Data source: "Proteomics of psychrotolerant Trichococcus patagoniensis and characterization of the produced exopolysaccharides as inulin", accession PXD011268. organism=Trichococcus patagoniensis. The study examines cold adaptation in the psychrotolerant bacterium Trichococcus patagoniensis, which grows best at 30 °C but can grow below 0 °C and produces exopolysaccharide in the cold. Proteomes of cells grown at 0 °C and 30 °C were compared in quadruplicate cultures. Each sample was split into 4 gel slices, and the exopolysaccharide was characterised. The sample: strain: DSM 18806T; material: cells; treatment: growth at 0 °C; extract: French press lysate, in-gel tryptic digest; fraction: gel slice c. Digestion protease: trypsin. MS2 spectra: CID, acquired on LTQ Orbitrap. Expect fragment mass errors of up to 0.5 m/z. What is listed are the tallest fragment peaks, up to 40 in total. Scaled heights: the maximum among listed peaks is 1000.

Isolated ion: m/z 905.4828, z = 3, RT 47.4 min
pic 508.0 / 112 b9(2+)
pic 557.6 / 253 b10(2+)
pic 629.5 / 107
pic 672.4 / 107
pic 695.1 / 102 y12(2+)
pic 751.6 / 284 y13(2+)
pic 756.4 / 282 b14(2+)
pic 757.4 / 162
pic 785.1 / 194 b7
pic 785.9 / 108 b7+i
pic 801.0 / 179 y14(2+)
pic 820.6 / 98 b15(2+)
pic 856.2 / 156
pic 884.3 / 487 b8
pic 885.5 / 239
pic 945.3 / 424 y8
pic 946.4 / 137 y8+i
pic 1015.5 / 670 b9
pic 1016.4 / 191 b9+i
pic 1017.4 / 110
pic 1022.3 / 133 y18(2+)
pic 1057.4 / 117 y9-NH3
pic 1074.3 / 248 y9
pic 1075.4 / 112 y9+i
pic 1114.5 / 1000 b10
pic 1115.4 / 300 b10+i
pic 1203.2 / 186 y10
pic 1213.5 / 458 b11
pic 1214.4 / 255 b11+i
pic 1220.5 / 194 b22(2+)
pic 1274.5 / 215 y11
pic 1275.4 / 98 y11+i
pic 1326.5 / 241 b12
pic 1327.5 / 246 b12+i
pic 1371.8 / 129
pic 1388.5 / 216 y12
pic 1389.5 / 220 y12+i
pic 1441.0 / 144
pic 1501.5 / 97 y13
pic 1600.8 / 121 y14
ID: AIERSDIVMVVLNAEEGIQEQDKK
Probability: 99%
Alternatives: -
Modified residues: none
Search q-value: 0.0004